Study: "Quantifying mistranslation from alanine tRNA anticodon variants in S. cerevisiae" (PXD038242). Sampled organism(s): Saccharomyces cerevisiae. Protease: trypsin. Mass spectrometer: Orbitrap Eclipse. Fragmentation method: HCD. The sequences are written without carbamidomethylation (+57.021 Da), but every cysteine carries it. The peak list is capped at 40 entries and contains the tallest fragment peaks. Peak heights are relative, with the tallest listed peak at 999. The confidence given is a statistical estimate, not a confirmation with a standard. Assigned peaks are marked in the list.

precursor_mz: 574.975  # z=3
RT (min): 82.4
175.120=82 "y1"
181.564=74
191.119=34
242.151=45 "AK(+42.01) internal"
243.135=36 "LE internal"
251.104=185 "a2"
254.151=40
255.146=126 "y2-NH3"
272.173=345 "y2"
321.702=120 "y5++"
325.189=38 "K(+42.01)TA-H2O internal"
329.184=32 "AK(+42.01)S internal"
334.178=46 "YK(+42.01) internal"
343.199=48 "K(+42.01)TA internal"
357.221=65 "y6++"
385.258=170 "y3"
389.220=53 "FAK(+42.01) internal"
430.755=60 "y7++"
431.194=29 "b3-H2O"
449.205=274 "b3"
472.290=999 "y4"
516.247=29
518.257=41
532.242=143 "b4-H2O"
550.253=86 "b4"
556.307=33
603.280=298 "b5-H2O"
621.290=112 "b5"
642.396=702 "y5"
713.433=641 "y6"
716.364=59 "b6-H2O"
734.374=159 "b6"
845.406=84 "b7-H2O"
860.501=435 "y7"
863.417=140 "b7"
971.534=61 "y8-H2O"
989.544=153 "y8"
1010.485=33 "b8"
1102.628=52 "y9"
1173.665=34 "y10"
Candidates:
#1 DYK(+42.01)TALEFAK(+42.01)SLPR (confidence 90%)
Formula: C79H123N19O24; Monoisotopic mass: 1721.8988 Da; Matched intensity: 96%; Bonds covered: 11 of 13; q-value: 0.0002; Source protein: Inosine-5'-monophosphate dehydrogenase 3 (IMD3, P50095); Protein positions: 6-19; Observed mass: 1721.903 Da; Stretches of unproven order: D1-K3